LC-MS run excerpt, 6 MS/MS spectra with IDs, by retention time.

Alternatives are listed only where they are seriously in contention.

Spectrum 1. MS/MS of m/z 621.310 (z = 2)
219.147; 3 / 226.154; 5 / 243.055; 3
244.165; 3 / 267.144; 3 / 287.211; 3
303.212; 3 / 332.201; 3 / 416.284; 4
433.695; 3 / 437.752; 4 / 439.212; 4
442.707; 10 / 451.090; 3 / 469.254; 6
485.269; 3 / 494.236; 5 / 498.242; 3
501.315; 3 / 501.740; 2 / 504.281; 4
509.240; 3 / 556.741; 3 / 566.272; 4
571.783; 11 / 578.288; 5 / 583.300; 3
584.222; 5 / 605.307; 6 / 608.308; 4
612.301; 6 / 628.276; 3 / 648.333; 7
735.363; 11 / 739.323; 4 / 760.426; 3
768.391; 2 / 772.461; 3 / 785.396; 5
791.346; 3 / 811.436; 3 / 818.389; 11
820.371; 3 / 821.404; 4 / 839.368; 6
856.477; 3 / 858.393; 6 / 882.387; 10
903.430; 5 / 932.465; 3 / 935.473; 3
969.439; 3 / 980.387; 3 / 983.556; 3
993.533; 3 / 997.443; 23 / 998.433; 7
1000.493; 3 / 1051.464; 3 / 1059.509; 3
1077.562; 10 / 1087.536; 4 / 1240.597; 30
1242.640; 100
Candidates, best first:
* VFLM[Oxidation]SESEKR - 0.90
Calculated monoisotopic mass: 1240.6122 Da | Explained intensity: 13% | Cleavages seen: 6 of 9 | Protein's organism: Homo sapiens
Ions assigned: 219.147 is a2, 303.212 is y2, 498.242 is y8²⁺, 571.783 is y9²⁺, 612.301 is p-H2O²⁺, 648.333 is y5, 735.363 is y6, 882.387 is y7

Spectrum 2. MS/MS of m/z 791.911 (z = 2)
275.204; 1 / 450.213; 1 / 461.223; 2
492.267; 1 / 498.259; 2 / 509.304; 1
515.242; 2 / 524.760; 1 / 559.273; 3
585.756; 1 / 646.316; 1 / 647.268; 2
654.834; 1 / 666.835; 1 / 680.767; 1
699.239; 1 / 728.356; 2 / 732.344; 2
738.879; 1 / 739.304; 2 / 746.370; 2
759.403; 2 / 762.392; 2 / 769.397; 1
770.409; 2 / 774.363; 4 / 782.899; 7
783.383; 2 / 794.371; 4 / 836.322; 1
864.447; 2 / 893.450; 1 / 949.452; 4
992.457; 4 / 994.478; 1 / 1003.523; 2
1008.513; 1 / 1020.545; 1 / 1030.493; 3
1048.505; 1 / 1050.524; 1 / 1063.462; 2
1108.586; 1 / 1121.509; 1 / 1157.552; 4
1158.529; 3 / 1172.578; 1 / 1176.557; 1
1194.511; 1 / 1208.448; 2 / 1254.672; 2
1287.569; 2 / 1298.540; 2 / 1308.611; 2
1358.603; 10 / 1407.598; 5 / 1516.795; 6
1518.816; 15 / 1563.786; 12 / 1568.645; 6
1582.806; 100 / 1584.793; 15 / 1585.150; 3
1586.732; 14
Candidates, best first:
* RTTAENEFVM[Oxidation]LKK - 0.90
Calculated monoisotopic mass: 1581.8185 Da | Explained intensity: 44% | Cleavages seen: 4 of 12 | Protein's organism: Homo sapiens
Ions assigned: 275.204 is y2, 524.760 is b9²⁺, 559.273 is b5, 654.834 is y11-NH3²⁺, 782.899 is p-H2O²⁺, 783.383 is p-NH3²⁺, 949.452 is b8, 1030.493 is b9-H2O, 1048.505 is b9, 1308.611 is b11, 1582.806 is p

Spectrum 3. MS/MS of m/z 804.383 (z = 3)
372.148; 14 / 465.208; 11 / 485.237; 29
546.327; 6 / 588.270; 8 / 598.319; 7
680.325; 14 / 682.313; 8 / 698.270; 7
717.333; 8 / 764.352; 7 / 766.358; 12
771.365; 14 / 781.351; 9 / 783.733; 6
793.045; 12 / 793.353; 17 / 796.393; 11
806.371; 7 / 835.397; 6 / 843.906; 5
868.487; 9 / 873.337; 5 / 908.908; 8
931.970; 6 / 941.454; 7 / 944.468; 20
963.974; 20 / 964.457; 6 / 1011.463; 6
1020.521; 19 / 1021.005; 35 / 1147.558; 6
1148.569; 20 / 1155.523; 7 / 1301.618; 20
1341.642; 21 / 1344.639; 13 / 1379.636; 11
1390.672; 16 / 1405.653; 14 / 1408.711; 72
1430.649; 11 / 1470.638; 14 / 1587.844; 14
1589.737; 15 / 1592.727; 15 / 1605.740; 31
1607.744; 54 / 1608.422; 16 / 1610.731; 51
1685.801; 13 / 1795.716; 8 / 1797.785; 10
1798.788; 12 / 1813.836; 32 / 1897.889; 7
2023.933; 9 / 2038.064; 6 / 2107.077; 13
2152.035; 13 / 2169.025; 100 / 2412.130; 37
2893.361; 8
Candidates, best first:
* NQELLQSQLTEKDSM[Oxidation]IENM[Oxidation]K - 0.90
Calculated monoisotopic mass: 2410.1356 Da | Explained intensity: 26% | Cleavages seen: 6 of 19 | Protein's organism: Homo sapiens
Ions assigned: 372.148 is b3, 485.237 is b4, 598.319 is b5, 796.393 is b7-NH3, 931.970 is y16-CH4SO²⁺, 941.454 is b8, 963.974 is y16²⁺, 1020.521 is y17²⁺, 1685.801 is y14, 1813.836 is y15, 2152.035 is y18-NH3, 2169.025 is y18

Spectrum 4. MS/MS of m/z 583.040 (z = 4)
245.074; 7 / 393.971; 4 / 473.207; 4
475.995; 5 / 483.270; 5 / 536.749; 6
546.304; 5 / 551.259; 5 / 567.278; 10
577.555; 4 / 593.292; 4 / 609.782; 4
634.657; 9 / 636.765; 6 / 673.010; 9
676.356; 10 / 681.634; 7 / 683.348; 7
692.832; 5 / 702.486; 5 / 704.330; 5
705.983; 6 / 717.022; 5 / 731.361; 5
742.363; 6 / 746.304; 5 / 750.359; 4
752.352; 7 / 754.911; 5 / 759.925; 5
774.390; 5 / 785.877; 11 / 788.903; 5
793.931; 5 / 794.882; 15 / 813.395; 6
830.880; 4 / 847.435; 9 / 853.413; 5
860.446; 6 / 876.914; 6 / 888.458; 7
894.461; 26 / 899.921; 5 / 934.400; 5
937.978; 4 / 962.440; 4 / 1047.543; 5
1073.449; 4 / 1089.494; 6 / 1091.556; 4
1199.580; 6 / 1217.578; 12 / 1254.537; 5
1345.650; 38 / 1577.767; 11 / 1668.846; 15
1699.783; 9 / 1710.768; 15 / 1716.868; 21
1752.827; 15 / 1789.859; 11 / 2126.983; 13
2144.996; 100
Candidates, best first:
* ALEDLAQELEKENYHDQKR - 0.90
Calculated monoisotopic mass: 2328.1346 Da | Explained intensity: 33% | Cleavages seen: 7 of 18 | Protein's organism: Homo sapiens
Ions assigned: 536.749 is y8-NH3²⁺, 546.304 is y4, 683.348 is y5, 742.363 is b13²⁺, 785.877 is y12-H2O²⁺, 794.882 is y12²⁺, 1089.494 is y8, 1199.580 is y9-H2O, 1217.578 is y9, 1699.783 is y13-NH3, 2126.983 is y17-H2O, 2144.996 is y17

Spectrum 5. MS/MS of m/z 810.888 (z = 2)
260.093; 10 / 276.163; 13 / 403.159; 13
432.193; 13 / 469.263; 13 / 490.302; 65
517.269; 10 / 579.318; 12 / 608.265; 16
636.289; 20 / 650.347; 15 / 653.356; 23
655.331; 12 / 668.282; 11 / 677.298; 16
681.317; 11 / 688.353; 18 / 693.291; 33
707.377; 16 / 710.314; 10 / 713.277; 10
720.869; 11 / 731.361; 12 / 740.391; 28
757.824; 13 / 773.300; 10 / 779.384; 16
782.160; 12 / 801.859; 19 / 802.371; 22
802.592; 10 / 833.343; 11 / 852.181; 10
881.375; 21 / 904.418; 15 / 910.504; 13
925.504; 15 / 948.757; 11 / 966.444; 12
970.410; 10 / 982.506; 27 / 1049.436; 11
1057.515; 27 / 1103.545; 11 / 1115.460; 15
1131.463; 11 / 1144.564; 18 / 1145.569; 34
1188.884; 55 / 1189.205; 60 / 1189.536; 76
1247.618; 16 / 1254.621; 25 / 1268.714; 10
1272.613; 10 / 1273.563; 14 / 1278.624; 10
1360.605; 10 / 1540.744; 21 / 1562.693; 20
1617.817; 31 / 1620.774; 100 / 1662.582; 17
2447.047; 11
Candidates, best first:
* SGGFQSM[Oxidation]GLSYPVFK - 0.90
Calculated monoisotopic mass: 1619.7654 Da | Explained intensity: 21% | Cleavages seen: 7 of 14 | Protein's organism: Homo sapiens
Ions assigned: 490.302 is y4, 653.356 is y5, 740.391 is y6, 802.371 is p-NH3²⁺, 881.375 is b9, 910.504 is y8, 1057.515 is y9, 1131.463 is b11, 1144.564 is y10, 1254.621 is y11-H2O, 1272.613 is y11

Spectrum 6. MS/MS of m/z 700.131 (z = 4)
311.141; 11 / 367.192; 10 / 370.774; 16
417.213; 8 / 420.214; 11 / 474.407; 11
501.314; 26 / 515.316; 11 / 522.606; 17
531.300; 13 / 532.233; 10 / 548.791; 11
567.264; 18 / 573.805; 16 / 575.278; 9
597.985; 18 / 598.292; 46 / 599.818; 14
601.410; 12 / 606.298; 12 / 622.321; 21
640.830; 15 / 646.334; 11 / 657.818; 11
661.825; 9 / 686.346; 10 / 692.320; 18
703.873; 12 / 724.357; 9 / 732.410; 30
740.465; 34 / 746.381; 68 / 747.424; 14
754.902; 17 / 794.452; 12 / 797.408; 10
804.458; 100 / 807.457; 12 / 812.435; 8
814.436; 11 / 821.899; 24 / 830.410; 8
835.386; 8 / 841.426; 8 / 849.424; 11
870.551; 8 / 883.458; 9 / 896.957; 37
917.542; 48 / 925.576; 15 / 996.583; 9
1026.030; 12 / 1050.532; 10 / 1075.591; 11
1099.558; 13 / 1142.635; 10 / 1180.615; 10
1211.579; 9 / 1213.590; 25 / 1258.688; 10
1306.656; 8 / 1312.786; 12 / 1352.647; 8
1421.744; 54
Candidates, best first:
* KSKENNIFYSPISITSALGM[Oxidation]VLLGAK - 0.90
Calculated monoisotopic mass: 2796.5096 Da | Explained intensity: 41% | Cleavages seen: 9 of 25
Ions assigned: 417.213 is internal-LGM[Oxidation]V, 606.298 is b10²⁺, 740.465 is y8-CH4SO, 746.381 is b13-NH3²⁺, 747.424 is y7, 754.902 is b13²⁺, 797.408 is b7-NH3, 804.458 is y8, 814.436 is b7, 896.957 is b16-NH3²⁺, 917.542 is y9, 1026.030 is b19²⁺, 1075.591 is y11, 1099.558 is b20²⁺, 1211.579 is b10, 1421.744 is b12

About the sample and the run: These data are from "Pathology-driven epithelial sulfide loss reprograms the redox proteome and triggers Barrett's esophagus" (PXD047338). Species: Homo sapiens. Recorded for this sample: material: esophageal biopsy. Proteolysis was carried out with trypsin. Source instrument: timsTOF Pro 2.